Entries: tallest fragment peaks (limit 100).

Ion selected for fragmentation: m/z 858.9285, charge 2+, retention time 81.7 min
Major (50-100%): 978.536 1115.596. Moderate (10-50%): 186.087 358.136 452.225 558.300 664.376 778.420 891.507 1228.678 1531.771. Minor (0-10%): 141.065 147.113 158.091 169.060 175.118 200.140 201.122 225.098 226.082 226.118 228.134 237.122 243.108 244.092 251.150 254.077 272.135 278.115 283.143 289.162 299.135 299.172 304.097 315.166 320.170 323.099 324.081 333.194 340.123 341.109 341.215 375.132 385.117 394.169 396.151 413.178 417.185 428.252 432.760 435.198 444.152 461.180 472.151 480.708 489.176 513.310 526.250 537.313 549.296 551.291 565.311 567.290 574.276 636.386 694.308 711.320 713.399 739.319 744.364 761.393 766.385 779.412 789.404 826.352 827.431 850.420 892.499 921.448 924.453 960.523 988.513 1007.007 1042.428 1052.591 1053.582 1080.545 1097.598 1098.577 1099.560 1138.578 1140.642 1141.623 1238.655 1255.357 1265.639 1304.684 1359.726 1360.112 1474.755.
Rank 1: NAGDMIHSLNLVYNR
Match probability: 0.99
Lower-ranked matches: none close
Share of listed intensity explained: 80% | Bonds covered: 13 of 14 | Protein: ATP synthase subunit gamma (g.2178, A0A1B6EJI0) | Location: 238-252 | Neutral mass: 1715.842 Da | Order not fixed by the main ion series: N1-A2
Interpreted peaks:
158.091	a2
169.060	b2-NH3
175.118	y1
186.087	b2
200.140	internal LN-CO
201.122	internal SL
225.098	b3-H2O
226.082	b3-NH3
228.134	internal LN
243.108	b3
244.092	internal AGD
251.150	internal IH
272.135	y2-NH3
278.115	internal YN
289.162	y2
304.097	internal GDM
315.166	internal SLN
340.123	b4-H2O
341.109	b4-NH3
341.215	internal LNL
358.136	b4
375.132	internal AGDM
428.252	internal SLNL
435.198	y3-NH3
452.225	y3
461.180	a5
472.151	b5-NH3
489.176	b5
549.296	y9-H2O²⁺
551.291	y4
558.300	y9²⁺
664.376	y5
711.320	a7
739.319	b7
761.393	y6-NH3
766.385	y13²⁺
778.420	y6
826.352	b8
850.420	precursor-NH3²⁺
891.507	y7
960.523	y8-H2O
978.536	y8
1097.598	y9-H2O
1098.577	y9-NH3
1115.596	y9
1228.678	y10
1265.639	b12
1359.726	y11
1474.755	y12
1531.771	y13

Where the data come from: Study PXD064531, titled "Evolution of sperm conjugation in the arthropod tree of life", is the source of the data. Recorded for this sample: organism: Cuerna striata; material: spermatostyles (pooled from several males); extract: SDS-PAGE gel slice, in-gel tryptic digest; fraction: gel slice 3. Enzyme: trypsin. Acquisition was done on Orbitrap Fusion Lumos.